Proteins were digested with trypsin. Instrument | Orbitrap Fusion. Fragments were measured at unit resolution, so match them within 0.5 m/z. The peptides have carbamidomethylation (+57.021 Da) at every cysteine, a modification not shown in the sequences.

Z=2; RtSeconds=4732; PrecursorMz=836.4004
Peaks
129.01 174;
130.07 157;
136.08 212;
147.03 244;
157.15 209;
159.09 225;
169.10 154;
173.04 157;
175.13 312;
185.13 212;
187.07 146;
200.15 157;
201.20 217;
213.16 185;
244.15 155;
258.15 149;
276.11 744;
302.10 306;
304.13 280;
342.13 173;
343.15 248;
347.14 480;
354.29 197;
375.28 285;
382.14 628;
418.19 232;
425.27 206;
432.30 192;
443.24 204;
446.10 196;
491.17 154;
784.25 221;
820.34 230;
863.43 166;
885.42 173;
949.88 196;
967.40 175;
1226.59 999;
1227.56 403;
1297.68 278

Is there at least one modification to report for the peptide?
The answer is yes: oxidation on M3.

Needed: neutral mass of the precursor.
That works out to 1670.786 Da: (m/z − 1.00728) × 2.

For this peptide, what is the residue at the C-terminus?
Lysine (K)

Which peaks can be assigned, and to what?
147.03 -> y1; 784.25 -> y6; 885.42 -> y7; 443.24 -> y7^2; 1226.59 -> y10; 1297.68 -> y11; 129.01 -> b2; 276.11 -> b3; 375.28 -> b4; 446.10 -> b5; 258.15 -> b3-18; 347.14 -> a4; 418.19 -> a5; 1227.56 -> y10 M+1

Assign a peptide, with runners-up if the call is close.
AGM(ox)VAPDETTFEFLK
How sure: very strong, 99%

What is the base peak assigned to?
The peak at m/z 1226.59 comes from y10, that is, the last 10 residues (PDETTFEFLK), charge 1+.